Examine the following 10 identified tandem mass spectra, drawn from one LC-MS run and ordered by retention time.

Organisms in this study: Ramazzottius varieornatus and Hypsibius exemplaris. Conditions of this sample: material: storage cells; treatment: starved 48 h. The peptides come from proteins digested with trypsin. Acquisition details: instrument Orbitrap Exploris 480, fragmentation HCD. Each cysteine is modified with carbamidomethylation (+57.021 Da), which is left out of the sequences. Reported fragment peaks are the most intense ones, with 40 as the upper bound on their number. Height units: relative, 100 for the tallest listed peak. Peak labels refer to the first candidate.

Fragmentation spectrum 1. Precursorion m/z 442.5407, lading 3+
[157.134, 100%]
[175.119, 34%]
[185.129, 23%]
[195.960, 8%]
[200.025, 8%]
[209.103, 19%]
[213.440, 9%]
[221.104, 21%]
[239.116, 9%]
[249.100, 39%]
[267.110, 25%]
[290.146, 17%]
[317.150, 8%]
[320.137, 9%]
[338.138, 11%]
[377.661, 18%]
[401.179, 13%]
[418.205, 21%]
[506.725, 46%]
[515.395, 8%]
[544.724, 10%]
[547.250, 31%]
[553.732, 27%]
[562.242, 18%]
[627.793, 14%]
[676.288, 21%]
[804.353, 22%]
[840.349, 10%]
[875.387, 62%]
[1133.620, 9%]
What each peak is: 175.119 -> y1+, 290.146 -> y2+, 418.205 -> y3+, 547.250 -> y4+, 676.288 -> y5+, 804.353 -> y6+, 875.387 -> y7+, 506.725 -> y8++, 627.793 -> y10++, 185.129 -> b2+, 401.179 -> y3-NH3+, 562.242 -> y9-H2O++, 317.150 -> b6-NH3++, 157.134 -> a2+, 209.103 -> int(HA), 239.116 -> int(EH-CO), 249.100 -> int(EH-H2O), 267.110 -> int(EH)
Putative peptide: ALEHAQEEQDR (99%)

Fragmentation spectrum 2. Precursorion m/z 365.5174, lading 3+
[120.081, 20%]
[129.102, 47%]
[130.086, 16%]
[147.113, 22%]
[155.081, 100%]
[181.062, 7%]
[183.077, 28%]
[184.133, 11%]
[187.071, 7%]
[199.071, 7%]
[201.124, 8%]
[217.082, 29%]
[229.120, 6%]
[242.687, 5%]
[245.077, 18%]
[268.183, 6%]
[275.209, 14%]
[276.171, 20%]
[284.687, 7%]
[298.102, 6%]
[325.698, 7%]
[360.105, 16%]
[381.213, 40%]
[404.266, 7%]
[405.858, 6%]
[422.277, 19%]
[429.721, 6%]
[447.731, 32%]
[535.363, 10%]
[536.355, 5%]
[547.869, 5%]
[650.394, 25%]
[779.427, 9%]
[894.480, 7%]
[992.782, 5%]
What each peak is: 147.113 -> y1+, 275.209 -> y2+, 422.277 -> y3+, 535.363 -> y4+, 268.183 -> y4++, 650.394 -> y5+, 325.698 -> y5++, 779.427 -> y6+, 447.731 -> y7++, 129.102 -> y1-H2O+, 130.086 -> y1-NH3+, 404.266 -> y3-H2O+, 381.213 -> y6-H2O++, 183.077 -> b2-H2O+, 298.102 -> b3-H2O+, 187.071 -> int(AD), 201.124 -> int(DL-CO), 217.082 -> int(DE-CO), 229.120 -> int(DL), 245.077 -> int(DE), 276.171 -> int(FK), 360.105 -> int(DED), 120.081 -> F immonium
Putative peptide: EADEDLFKK (99%)

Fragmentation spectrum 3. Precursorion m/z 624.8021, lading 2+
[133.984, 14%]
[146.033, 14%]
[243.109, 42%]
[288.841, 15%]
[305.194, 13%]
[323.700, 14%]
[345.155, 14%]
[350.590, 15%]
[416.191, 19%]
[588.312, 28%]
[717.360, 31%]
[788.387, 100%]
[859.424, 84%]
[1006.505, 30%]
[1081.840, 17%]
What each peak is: 588.312 -> y5+, 717.360 -> y6+, 788.387 -> y7+, 859.424 -> y8+, 1006.505 -> y9+, 243.109 -> b3+
Putative peptide: AGNFAAEENVAR (90%)

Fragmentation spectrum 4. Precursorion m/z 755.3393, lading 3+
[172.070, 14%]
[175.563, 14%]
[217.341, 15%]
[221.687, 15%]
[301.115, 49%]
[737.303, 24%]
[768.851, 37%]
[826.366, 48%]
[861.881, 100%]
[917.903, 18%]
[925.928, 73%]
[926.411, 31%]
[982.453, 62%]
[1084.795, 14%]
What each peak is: 737.303 -> y7+, 768.851 -> y14++, 826.366 -> y15++, 861.881 -> y16++, 982.453 -> y18++, 301.115 -> b3+
Putative peptide: DGQLQADASLREQDGESSSDR (90%)

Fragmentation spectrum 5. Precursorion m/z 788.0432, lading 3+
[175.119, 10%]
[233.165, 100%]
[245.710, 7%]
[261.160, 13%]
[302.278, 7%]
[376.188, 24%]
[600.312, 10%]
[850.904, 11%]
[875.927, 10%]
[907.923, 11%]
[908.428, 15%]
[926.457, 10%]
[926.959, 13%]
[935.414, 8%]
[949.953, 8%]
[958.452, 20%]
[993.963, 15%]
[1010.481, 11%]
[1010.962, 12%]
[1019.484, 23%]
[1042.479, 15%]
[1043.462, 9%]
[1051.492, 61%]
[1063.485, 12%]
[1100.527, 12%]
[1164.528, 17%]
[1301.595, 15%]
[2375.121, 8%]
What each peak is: 175.119 -> y1+, 600.312 -> y5+, 935.414 -> y8+, 1063.485 -> y9+, 1164.528 -> y10+, 1301.595 -> y11+, 850.904 -> y15++, 907.923 -> y16++, 958.452 -> y17++, 993.963 -> y18++, 1051.492 -> y19++, 261.160 -> b2+, 376.188 -> b3+, 875.927 -> y16-CH4SO++, 926.457 -> y17-CH4SO++, 949.953 -> y17-NH3++, 1019.484 -> y19-CH4SO++, 1042.479 -> y19-H2O++, 233.165 -> a2+, 908.428 -> y16++ M+1, 926.959 -> y17-CH4SO++ M+1
Putative peptide: FIDATNGQTLHTQTM(ox)SPVNDR (99%)

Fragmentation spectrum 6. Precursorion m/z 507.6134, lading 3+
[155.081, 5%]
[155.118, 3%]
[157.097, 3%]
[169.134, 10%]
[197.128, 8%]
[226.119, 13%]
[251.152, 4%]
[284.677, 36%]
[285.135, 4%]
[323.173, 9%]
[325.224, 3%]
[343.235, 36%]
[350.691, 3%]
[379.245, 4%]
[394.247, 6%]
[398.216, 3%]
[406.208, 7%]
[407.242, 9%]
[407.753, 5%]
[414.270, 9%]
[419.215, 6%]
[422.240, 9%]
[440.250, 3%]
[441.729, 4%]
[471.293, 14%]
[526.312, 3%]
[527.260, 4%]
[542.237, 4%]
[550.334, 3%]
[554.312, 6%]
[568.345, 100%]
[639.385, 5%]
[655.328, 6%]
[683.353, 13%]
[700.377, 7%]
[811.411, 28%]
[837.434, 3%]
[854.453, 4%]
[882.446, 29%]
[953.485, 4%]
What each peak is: 343.235 -> y3+, 414.270 -> y4+, 471.293 -> y5+, 568.345 -> y6+, 284.677 -> y6++, 639.385 -> y7+, 157.097 -> b2+, 407.242 -> b4+, 554.312 -> b5+, 683.353 -> b6+, 811.411 -> b7+, 406.208 -> b7++, 882.446 -> b8+, 441.729 -> b8++, 953.485 -> b9+, 325.224 -> y3-H2O+, 379.245 -> a4+, 526.312 -> a5+, 854.453 -> a8+, 155.081 -> int(PG), 169.134 -> int(PV-CO), 197.128 -> int(PV), 226.119 -> int(APG), 251.152 -> int(IH), 285.135 -> int(HF), 323.173 -> int(PGAP), 398.216 -> int(IHF), 422.240 -> int(PGAPV), 527.260 -> int(IHFE), 542.237 -> int(HFEQ)
Putative peptide: GVIHFEQAAPGAPVK (99%)

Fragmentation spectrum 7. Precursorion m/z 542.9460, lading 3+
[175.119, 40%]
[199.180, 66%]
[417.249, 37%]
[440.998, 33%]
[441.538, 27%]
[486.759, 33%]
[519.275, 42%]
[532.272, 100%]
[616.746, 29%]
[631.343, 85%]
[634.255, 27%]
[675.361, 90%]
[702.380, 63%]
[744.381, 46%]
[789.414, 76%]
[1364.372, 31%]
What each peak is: 175.119 -> y1+, 417.249 -> y3+, 532.272 -> y4+, 631.343 -> y5+, 702.380 -> y6+, 789.414 -> y7+, 519.275 -> b5+, 675.361 -> b7+
Putative peptide: HPQGVVGYSAVDIER (99%)

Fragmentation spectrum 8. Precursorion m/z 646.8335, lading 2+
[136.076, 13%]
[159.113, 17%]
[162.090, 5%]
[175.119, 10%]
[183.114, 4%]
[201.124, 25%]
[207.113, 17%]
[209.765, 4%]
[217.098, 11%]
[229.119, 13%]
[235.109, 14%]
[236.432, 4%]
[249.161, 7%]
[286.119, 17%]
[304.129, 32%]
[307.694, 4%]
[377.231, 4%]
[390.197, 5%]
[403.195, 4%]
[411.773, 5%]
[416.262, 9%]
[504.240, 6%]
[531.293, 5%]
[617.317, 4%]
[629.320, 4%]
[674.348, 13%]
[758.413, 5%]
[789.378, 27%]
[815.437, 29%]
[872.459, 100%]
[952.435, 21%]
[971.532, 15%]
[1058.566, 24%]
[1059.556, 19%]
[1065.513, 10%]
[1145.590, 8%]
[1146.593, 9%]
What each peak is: 175.119 -> y1+, 416.262 -> y3+, 531.293 -> y4+, 758.413 -> y6+, 815.437 -> y7+, 872.459 -> y8+, 971.532 -> y9+, 1058.566 -> y10+, 1145.590 -> y11+, 235.109 -> b2+, 217.098 -> b2-H2O+, 304.129 -> b3-H2O+, 403.195 -> b4-H2O+, 207.113 -> a2+, 1146.593 -> y11+ M+1
Putative peptide: FSSVGGLNDQIR (99%)

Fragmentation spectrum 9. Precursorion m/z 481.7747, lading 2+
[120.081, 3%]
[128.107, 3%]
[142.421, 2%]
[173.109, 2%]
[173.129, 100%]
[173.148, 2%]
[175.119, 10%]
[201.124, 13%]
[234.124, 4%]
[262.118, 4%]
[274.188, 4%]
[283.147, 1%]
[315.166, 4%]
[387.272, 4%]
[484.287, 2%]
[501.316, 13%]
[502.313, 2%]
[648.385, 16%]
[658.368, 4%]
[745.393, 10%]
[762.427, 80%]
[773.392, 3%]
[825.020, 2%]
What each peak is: 175.119 -> y1+, 274.188 -> y2+, 387.272 -> y3+, 501.316 -> y4+, 648.385 -> y5+, 762.427 -> y6+, 201.124 -> b2+, 315.166 -> b3+, 484.287 -> y4-NH3+, 745.393 -> y6-NH3+, 173.129 -> a2+, 234.124 -> int(NF-CO), 262.118 -> int(NF), 120.081 -> F immonium
Putative peptide: SINFNLVR (99%)

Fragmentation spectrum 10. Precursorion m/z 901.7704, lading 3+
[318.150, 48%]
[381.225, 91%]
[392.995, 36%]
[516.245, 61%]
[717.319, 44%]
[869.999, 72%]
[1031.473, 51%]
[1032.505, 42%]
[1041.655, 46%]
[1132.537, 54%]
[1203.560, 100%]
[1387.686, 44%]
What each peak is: 381.225 -> y3+, 1132.537 -> y10+, 1203.560 -> y11+, 1387.686 -> y13+, 318.150 -> b3+, 717.319 -> b8+, 1031.473 -> b12+
Putative peptide: M(ox)GIEAAGASGAVVEGAIAYSGDITDPHK (90%)